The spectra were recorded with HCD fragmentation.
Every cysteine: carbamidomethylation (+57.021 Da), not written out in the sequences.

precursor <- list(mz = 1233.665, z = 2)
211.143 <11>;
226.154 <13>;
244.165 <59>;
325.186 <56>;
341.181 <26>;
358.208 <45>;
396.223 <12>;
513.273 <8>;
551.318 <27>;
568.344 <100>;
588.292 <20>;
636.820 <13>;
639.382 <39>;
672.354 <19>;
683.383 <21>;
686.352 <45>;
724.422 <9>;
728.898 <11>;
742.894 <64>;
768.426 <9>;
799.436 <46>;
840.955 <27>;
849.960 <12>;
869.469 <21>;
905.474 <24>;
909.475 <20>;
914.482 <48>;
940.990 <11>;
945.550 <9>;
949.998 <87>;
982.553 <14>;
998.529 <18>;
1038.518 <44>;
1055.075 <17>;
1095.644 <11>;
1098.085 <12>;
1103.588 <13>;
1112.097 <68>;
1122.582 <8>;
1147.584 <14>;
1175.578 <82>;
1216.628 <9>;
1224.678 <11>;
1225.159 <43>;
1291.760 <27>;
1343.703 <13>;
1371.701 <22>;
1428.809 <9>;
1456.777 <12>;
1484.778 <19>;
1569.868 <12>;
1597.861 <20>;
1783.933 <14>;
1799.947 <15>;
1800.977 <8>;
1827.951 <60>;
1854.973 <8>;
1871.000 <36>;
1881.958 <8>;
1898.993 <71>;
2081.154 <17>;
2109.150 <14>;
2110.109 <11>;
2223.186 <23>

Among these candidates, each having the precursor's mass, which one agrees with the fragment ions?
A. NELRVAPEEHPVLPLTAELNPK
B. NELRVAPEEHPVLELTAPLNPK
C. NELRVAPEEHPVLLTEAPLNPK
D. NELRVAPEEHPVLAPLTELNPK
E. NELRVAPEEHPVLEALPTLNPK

C - NELRVAPEEHPVLLTEAPLNPK. Matched b and y fragment ions: 23 for A, 29 for B, 34 for C, 23 for D and 23 for E.

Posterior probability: 99%
Ions assigned: {"244.165": "y2", "358.208": "y3", "568.344": "y5", "639.382": "y6", "768.426": "y7", "869.469": "y8", "982.553": "y9", "1095.644": "y10", "1291.760": "y12", "1428.809": "y13", "1783.933": "y16", "1854.973": "y17", "513.273": "b4", "683.383": "b6", "909.475": "b8", "1038.518": "b9", "1175.578": "b10", "636.820": "b11++", "1371.701": "b12", "686.352": "b12++", "1484.778": "b13", "742.894": "b13++", "1597.861": "b14", "799.436": "b14++", "849.960": "b15++", "1827.951": "b16", "914.482": "b16++", "1898.993": "b17", "949.998": "b17++", "998.529": "b18++", "2109.150": "b19", "1055.075": "b19++", "2223.186": "b20", "1112.097": "b20++", "226.154": "y2-H2O", "341.181": "y3-NH3", "551.318": "y5-NH3", "840.955": "b15-H2O++", "905.474": "b16-H2O++", "1881.958": "b17-NH3", "940.990": "b17-H2O++", "1103.588": "b20-NH3++", "1147.584": "a10", "1343.703": "a12", "1569.868": "a14", "1871.000": "a17", "1224.678": "precursor-H2O++", "1225.159": "precursor-NH3++", "211.143": "internal PL", "325.186": "internal PLN", "396.223": "internal APLN"}